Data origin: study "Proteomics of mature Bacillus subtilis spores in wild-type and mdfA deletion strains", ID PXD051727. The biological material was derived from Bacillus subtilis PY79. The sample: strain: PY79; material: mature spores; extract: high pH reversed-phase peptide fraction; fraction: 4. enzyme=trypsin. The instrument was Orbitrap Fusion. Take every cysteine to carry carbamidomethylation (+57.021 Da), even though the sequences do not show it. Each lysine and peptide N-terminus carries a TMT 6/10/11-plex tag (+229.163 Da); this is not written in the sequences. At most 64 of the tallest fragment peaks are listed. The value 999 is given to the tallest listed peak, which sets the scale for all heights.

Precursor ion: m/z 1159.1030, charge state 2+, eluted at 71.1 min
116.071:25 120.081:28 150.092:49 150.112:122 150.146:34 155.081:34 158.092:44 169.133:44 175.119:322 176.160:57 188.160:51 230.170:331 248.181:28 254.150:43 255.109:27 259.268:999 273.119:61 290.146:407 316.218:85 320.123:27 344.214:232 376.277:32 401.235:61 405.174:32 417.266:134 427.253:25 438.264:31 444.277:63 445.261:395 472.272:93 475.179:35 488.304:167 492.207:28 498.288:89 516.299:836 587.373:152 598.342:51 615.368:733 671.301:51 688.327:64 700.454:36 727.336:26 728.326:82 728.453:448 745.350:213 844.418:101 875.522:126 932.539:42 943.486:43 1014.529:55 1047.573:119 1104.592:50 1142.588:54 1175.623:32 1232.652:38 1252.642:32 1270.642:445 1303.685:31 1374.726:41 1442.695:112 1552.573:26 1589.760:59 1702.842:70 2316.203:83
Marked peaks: y1 +R (175.12), y2 +D (290.15), y3 +D (405.17), y4 +S (492.21), y6 +PV (688.33), y7 +G (745.35), y8 +V (844.42), y9 +V (943.49), y10 +A (1014.53), y12 +GA (1142.59), y14 +GA (1270.64), y16 +GD (1442.70), y17 +F (1589.76), y18 +L (1702.84), b1 +N (344.21), b2 +T (445.26), b3 +A (516.30), b4 +V (615.37), b5 +L (728.45), b6 +F (875.52), b7 +G (932.54), b8 +D (1047.57), b9 +G (1104.59), b10 +A (1175.62), b11 +G (1232.65), b12 +A (1303.69), b13 +A (1374.73), y1-NH3 (158.09), y2-NH3 (273.12), y4-NH3 (475.18), y6-NH3 (671.30), y7-H2O (727.34), y7-NH3 (728.33), y14-H2O (1252.64), b2-H2O (427.25), b3-H2O (498.29), b4-NH3 (598.34), a1 (316.22), a2 (417.27), a3 (488.30), a4 (587.37), a5 (700.45), internal-GP (155.08), internal-VGP (254.15), internal-FGD (320.12), immonium F (120.08), intact tag (230.17)
Proposed sequence: NTAVLFGDGAGAAVVGPVSDDR (0.99)
Mods: only the fixed ones; Monoisotopic mass: 2316.1913 Da; Matched intensity: 79%; Cleavages seen: 20 of 21; Protein match: Beta-ketoacyl-[acyl-carrier-protein] synthase III 1 (fabHA, O34746); Residues the ladder does not order: P17-V18